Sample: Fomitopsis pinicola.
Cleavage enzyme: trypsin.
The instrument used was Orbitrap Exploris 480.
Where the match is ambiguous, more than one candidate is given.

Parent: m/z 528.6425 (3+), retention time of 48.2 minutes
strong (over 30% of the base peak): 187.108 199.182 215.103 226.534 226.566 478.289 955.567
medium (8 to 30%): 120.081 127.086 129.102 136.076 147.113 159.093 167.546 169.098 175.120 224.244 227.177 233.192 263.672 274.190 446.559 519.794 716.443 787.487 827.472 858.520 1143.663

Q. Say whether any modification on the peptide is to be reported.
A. No reportable modification.

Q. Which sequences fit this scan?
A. DVILSTPAASNVIRK (confidence 0.99)

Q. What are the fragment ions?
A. 147.113 = y1; 716.443 = y6; 787.487 = y7; 858.520 = y8; 955.567 = y9; 478.289 = y9^2+; 1143.663 = y11; 215.103 = b2; 129.102 = y1-H2O; 187.108 = a2; 169.098 = internal PA; 199.182 = internal IL-CO; 227.177 = internal IL

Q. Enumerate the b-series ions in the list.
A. b2.

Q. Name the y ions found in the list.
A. y1, y6, y7, y8, y9 and y11.